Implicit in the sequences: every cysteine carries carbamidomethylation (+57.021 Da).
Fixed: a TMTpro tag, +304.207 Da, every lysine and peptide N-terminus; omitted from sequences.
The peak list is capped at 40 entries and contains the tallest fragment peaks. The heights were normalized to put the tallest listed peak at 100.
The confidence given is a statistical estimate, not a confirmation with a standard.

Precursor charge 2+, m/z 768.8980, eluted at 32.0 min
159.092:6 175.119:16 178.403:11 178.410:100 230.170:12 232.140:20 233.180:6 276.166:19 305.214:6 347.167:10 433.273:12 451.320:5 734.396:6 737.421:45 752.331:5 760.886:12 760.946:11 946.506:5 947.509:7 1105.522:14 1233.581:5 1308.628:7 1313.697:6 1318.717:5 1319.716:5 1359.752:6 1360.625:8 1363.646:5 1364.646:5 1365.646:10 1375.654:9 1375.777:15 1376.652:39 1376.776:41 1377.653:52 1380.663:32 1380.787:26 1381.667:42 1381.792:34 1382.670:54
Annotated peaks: 175.12 is y1 +R; 276.17 is y2 +T; 433.27 is b1 +Q; 946.51 is b5; 159.09 is imm. W; 305.21 is cleaved tag
Likeliest peptide: QWNVNWETR (fairly confident, 90%)
Calculated mass: 1535.7806 Da | Precursor error: +0.6 ppm | Share of listed intensity explained: 9% | Protein's organism: Homo sapiens | Neutral mass: 1535.781 Da

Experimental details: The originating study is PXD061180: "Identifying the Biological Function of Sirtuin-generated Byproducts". The sample material stems from Homo sapiens. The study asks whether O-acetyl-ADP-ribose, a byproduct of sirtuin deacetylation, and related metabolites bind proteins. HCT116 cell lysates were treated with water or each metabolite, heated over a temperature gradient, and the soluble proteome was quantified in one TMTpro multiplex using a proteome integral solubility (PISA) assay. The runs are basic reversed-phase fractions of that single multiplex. Sample conditions: strain: HCT116; material: cell lysate; extract: soluble fraction after 48-58 °C heat gradient; multiplexed treatments: water control, O-acetyl-ADP-ribose, ADP-ribose, nicotinamide, NAD, AMP (1 mM each). Protein digestion was performed with trypsin. Spectra were recorded on Orbitrap Fusion Lumos using HCD fragmentation.